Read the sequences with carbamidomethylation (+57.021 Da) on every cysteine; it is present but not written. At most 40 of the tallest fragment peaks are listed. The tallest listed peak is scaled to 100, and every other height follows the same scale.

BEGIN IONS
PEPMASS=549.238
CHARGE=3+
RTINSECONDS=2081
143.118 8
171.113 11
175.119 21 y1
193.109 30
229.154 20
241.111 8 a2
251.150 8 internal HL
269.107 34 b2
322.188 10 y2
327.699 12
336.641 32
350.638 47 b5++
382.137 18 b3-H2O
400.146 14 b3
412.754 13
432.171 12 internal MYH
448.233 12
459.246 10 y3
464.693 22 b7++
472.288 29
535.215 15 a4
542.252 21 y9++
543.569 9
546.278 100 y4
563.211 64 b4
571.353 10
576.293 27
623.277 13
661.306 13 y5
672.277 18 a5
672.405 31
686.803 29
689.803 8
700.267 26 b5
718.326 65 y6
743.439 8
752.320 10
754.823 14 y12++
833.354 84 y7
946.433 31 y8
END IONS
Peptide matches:
1. HMMYHLDGN[+0.9840]SHFR	0.99
Elemental formula: C71H100N22O20S2
Calculated monoisotopic mass: 1644.6926 Da
Bonds covered: 12 of 12
Protein: Zinc finger protein 644 (ZNF644, Q9H582)
Position in protein: 428-440
Precursor neutral mass: 1644.692 Da

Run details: Taxonomy: Homo sapiens. The peptides result from digestion with trypsin. The fragmentation method was HCD.